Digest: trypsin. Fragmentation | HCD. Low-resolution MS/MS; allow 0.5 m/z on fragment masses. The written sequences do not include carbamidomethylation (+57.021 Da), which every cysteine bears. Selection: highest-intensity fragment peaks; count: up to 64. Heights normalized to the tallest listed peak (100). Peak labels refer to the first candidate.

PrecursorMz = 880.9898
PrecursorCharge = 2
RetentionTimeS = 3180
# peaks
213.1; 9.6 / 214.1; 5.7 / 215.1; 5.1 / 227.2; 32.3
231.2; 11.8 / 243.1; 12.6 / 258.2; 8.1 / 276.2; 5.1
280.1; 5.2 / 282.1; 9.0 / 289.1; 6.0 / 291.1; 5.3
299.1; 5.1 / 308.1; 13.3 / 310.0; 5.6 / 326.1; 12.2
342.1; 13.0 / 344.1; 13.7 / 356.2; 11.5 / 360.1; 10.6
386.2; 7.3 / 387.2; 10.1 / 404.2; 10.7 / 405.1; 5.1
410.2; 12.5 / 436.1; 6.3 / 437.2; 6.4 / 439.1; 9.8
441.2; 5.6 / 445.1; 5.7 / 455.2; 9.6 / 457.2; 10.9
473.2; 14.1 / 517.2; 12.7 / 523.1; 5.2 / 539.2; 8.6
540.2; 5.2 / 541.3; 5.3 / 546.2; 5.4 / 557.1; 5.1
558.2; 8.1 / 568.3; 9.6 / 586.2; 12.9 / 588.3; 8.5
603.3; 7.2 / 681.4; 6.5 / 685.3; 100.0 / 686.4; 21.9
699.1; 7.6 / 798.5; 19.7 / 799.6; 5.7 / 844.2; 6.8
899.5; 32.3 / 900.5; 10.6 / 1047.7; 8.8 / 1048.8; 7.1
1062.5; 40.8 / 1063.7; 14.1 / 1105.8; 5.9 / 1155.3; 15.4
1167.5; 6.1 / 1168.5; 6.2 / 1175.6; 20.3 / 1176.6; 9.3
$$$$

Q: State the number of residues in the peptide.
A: 15 amino acid residues.

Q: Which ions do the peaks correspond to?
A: 227.2 = b(2); 258.2 = y(2)-H2O; 276.2 = y(2); 356.2 = b(3); 386.2 = y(3)-H2O; 387.2 = y(3)-NH3; 404.2 = y(3); 441.2 = y(8)-H2O^2; 457.2 = b(4); 517.2 = y(4); 558.2 = a(5); 568.3 = b(5)-H2O; 586.2 = b(5); 588.3 = y(5); 681.4 = b(6)-H2O; 685.3 = y(6); 686.4 = y(6) M+1; 798.5 = y(7); 799.6 = y(7) M+1; 899.5 = y(8); 900.5 = y(8) M+1; 1062.5 = y(9); 1063.7 = y(9) M+1; 1175.6 = y(10); 1176.6 = y(10) M+1

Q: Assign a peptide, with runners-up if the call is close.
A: LLETELYTLPALQEK 0.99